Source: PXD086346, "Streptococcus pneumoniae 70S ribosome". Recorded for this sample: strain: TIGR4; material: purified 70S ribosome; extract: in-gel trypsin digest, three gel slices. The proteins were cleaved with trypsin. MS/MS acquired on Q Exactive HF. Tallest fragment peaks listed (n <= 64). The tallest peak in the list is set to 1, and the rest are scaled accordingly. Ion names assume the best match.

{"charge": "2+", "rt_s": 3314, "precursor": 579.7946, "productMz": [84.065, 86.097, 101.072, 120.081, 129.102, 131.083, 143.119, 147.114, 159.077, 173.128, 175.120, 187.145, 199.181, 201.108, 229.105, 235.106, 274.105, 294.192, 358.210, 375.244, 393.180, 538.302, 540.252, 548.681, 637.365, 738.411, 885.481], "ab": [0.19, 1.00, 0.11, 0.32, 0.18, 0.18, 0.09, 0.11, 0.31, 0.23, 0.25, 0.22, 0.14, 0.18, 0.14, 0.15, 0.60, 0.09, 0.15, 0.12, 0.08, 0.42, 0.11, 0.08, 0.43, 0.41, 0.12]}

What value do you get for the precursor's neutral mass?
It comes to 1157.575 Da, via (m/z − 1.00728) × 2.

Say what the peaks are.
- y1 +R, 175.12
- y4 +YTV, 538.30
- y5 +V, 637.37
- y6 +T, 738.41
- y7 +F, 885.48
- b2 +TG, 159.08
- b3 +D, 274.11
- y3-NH3, 358.21
- a2, 131.08
- imm. F, 120.08

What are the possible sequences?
{"TGDFTVYTVR": "confident"}